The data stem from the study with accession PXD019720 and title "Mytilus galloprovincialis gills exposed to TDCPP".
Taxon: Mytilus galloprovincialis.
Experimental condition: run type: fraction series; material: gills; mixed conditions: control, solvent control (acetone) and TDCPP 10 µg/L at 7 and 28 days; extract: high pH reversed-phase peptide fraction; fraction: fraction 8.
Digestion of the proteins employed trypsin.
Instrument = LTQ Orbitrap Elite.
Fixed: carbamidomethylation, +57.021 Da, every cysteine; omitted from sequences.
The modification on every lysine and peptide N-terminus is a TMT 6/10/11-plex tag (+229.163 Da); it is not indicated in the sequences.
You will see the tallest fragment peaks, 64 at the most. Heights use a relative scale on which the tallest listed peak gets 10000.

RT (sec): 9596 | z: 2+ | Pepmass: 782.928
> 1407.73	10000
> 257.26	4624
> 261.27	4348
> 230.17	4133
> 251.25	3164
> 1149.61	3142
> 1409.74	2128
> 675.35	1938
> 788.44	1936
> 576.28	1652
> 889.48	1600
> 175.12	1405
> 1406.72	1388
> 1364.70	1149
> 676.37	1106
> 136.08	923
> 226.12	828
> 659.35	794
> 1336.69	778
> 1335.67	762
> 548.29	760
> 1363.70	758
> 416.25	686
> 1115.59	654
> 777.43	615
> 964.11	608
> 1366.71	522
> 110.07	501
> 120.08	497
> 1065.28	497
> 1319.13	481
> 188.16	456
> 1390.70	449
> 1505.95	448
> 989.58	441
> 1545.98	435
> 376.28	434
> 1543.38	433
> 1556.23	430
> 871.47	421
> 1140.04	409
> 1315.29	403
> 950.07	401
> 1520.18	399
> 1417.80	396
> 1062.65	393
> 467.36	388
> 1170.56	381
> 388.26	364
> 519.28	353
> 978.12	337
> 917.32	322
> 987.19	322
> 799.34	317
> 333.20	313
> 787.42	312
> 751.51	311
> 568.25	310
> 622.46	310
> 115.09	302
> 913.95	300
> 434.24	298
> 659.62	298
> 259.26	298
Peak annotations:
- 175.12: y1
- 676.37: y5
- 777.43: y6
- 989.58: y8
- 1149.61: y9
- 416.25: b1
- 576.28: b2
- 675.35: b3
- 788.44: b4
- 889.48: b5
- 434.24: y3-NH3
- 659.35: y5-NH3
- 871.47: b5-H2O
- 388.26: a1
- 548.29: a2
- 136.08: immonium Y
- 230.17: intact tag
Hits:
- WCVLTPQYLR | almost certain
Molecular formula: C70[13C]4H114N17[15N]O17S
Backbone bonds with an ion: 6 of 9
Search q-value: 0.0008
Protein match: Switch-associated protein 70 (MGAL_10B036835, A0A8B6D610)
Protein positions: 218-227
Species: Mytilus galloprovincialis